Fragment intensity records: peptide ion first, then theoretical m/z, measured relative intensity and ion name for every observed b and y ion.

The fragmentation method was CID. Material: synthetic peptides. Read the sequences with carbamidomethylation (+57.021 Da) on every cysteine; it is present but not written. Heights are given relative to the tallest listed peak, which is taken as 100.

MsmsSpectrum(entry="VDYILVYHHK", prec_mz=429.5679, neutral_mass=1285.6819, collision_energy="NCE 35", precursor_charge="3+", peak_list=[(147.113, 1, "y1+"), (215.103, 12, "b2+"), (284.172, 1, "y2+"), (292.651, 1, "y4++"), (342.185, 1, "y5++"), (378.166, 1, "b3+"), (398.727, 8, "y6++"), (421.231, 1, "y3+"), (455.269, 8, "y7++"), (491.250, 1, "b4+"), (502.266, 1, "b8++"), (536.801, 100, "y8++"), (570.795, 1, "b9++"), (584.294, 2, "y4+"), (594.314, 34, "y9++"), (604.334, 1, "b5+"), (683.362, 1, "y5+"), (703.403, 1, "b6+"), (796.446, 2, "y6+"), (866.466, 1, "b7+"), (909.531, 1, "y7+"), (1003.525, 1, "b8+")])

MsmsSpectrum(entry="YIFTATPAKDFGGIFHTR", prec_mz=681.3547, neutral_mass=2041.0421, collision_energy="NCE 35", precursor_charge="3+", peak_list=[(207.116, 1, "y3++"), (276.167, 2, "y2+"), (277.155, 10, "b2+"), (280.651, 1, "y4++"), (337.193, 1, "y5++"), (365.703, 2, "y6++"), (394.214, 3, "y7++"), (413.226, 4, "y3+"), (424.223, 3, "b3+"), (467.748, 12, "y8++"), (497.274, 2, "b9++"), (525.262, 4, "y9++"), (525.271, 4, "b4+"), (554.787, 2, "b10++"), (560.294, 17, "y4+"), (589.309, 23, "y10++"), (596.308, 3, "b5+"), (624.828, 2, "y11++"), (628.322, 2, "b11++"), (673.354, 23, "y12++"), (673.378, 23, "y5+"), (685.343, 1, "b13++"), (697.356, 2, "b6+"), (723.878, 21, "y13++"), (730.399, 3, "y6+"), (741.885, 2, "b14++"), (759.397, 16, "y14++"), (787.421, 7, "y7+"), (794.408, 1, "b7+"), (809.920, 30, "y15++"), (815.419, 1, "b15++"), (883.455, 100, "y16++"), (883.949, 100, "b16++"), (934.473, 3, "b17++"), (934.489, 3, "y8+"), (993.540, 1, "b9+"), (1049.516, 1, "y9+"), (1108.567, 5, "b10+"), (1177.611, 1, "y10+"), (1248.648, 1, "y11+"), (1255.636, 1, "b11+"), (1312.657, 1, "b12+"), (1345.701, 1, "y12+"), (1369.679, 2, "b13+"), (1482.763, 1, "b14+"), (1517.786, 1, "y14+"), (1629.831, 1, "b15+"), (1766.890, 1, "b16+")])

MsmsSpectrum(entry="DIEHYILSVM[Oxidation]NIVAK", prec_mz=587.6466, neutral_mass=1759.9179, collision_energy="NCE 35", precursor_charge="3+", peak_list=[(159.113, 1, "y3++"), (218.150, 14, "y2+"), (229.118, 2, "b2+"), (248.114, 1, "b4++"), (272.676, 1, "y5++"), (317.218, 16, "y3+"), (346.194, 9, "y6++"), (358.161, 1, "b3+"), (386.187, 3, "b6++"), (395.728, 22, "y7++"), (430.302, 9, "y4+"), (439.244, 47, "y8++"), (442.729, 25, "b7++"), (486.245, 24, "b8++"), (495.786, 22, "y9++"), (535.779, 12, "b9++"), (544.345, 30, "y5+"), (609.297, 11, "b10++"), (633.860, 1, "y11++"), (658.283, 3, "b5+"), (666.319, 7, "b11++"), (691.381, 100, "y6+"), (702.389, 1, "y12++"), (722.861, 33, "b12++"), (766.911, 9, "y13++"), (771.367, 35, "b6+"), (772.395, 55, "b13++"), (790.449, 18, "y7+"), (807.913, 44, "b14++"), (877.481, 33, "y8+"), (884.451, 37, "b7+"), (971.483, 14, "b8+"), (990.565, 5, "y9+"), (1070.552, 2, "b9+"), (1217.587, 1, "b10+"), (1331.630, 1, "b11+"), (1444.714, 1, "b12+")])

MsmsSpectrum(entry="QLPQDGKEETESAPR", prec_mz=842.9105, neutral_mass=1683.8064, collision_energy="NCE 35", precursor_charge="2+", peak_list=[(242.150, 1, "b2+"), (272.172, 1, "y2+"), (343.209, 1, "y3+"), (395.190, 1, "y7++"), (430.241, 6, "y4+"), (467.261, 1, "b4+"), (513.249, 1, "b9++"), (523.759, 1, "y9++"), (552.270, 4, "y10++"), (559.283, 1, "y5+"), (582.288, 1, "b5+"), (609.784, 2, "y11++"), (628.294, 1, "b11++"), (639.310, 1, "b6+"), (660.331, 5, "y6+"), (673.813, 1, "y12++"), (707.328, 1, "b13++"), (722.339, 100, "y13++"), (767.405, 1, "b7+"), (778.881, 4, "y14++"), (789.374, 4, "y7+"), (896.447, 1, "b8+"), (918.416, 9, "y8+"), (1025.490, 1, "b9+"), (1046.511, 1, "y9+"), (1103.533, 27, "y10+"), (1126.537, 1, "b10+"), (1218.560, 3, "y11+"), (1255.580, 1, "b11+"), (1342.612, 1, "b12+"), (1346.618, 1, "y12+"), (1413.649, 1, "b13+"), (1443.671, 9, "y13+"), (1510.702, 1, "b14+")])